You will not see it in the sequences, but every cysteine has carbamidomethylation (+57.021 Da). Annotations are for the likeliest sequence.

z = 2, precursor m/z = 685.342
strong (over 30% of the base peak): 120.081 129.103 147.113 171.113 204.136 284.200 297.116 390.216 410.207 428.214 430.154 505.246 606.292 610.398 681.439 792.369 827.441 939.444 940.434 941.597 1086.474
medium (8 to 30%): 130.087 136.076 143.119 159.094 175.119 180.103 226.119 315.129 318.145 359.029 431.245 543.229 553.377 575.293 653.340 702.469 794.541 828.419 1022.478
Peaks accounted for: 939.444 y7, 390.216 y3, 792.369 y6, 120.081 immonium F, 606.292 y5, 204.136 y2, 284.200 b3, 129.103 y1-H2O, 147.113 y1, 171.113 b2, 1086.474 y8, 505.246 y4, 143.119 a2, 159.094 immonium W, 1022.478 y8-CH4SO, 130.087 y1-NH3, 653.340 prec-CH4SO++
Hits:
1. LGLM(+15.99)FWTDWGK, very high
Chemical formula: C66H92N14O16S
Calculated mass: 1368.6536 Da
Bonds covered: 9 of 10
From protein: Low-density lipoprotein receptor-related protein 2 (LRP2, P98164)
Protein positions: 4196-4206

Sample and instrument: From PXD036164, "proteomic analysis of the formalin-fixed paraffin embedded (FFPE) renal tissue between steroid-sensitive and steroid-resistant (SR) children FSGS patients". In terms of species, the sample is from Homo sapiens. Conditions of this sample: material: kidney biopsy, formalin-fixed paraffin-embedded; clinical group: focal segmental glomerulosclerosis (children). Peptides were produced with trypsin as the protease. The spectra come from Q Exactive HF, and fragmentation was by HCD.